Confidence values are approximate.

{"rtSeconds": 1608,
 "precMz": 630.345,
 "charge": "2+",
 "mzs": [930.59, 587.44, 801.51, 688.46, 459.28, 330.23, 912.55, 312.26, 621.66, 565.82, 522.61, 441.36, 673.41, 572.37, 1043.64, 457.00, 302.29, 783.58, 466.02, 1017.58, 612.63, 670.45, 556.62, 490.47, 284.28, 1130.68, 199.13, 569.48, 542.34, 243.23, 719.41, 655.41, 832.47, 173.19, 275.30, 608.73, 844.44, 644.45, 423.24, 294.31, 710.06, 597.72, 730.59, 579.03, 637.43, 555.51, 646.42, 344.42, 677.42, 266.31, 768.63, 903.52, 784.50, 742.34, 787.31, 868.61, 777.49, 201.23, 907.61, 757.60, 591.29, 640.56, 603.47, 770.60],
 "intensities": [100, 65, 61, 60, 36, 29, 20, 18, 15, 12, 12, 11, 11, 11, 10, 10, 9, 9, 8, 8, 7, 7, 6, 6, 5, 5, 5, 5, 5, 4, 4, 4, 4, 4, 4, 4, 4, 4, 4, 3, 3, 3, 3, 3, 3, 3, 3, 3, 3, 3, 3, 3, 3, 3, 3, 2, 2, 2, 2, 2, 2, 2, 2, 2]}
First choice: (ac)-SSIELTPSQKK (0.99)
PTMs: acetylation on the N-terminus; Calculated mass: 1258.6769 Da; Share of listed intensity explained: 81%; Cleavages seen: 8 of 10; Measured neutral mass: 1258.675 Da; Stretches of unproven order: S8-Q9
Fragment ions:
275.30: y(2) +KK
490.47: y(4) +SQ
587.44: y(5) +P
294.31: y(5)(2+)
688.46: y(6) +T
801.51: y(7) +L
930.59: y(8) +E
466.02: y(8)(2+)
1043.64: y(9) +I
522.61: y(9)(2+)
1130.68: y(10) +S
565.82: y(10)(2+)
330.23: b(3) +(ac)-SSI
459.28: b(4) +E
572.37: b(5) +L
673.41: b(6) +T
770.60: b(7) +P
569.48: y(5)-H2O
670.45: y(6)-H2O
783.58: y(7)-H2O
912.55: y(8)-H2O
457.00: y(8)-H2O(2+)
199.13: b(2)-H2O
312.26: b(3)-H2O
441.36: b(4)-H2O
655.41: b(6)-H2O
302.29: a(3)
621.66: precursor-H2O(2+)

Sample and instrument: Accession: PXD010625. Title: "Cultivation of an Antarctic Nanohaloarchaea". Sample details: run type: fraction series; organism: Candidatus Nanohaloarchaeum antarcticus with Halorubrum lacusprofundi (enrichment co-culture); material: cells (whole cell protein extract); extract: SDS-PAGE gel slice, in-gel trypsin digest; fraction: gel slice below 52 kDa. Proteins were subjected to digestion with trypsin. Instrument | Orbitrap Fusion Lumos. Fragments were measured at unit resolution, so match them within 0.5 m/z.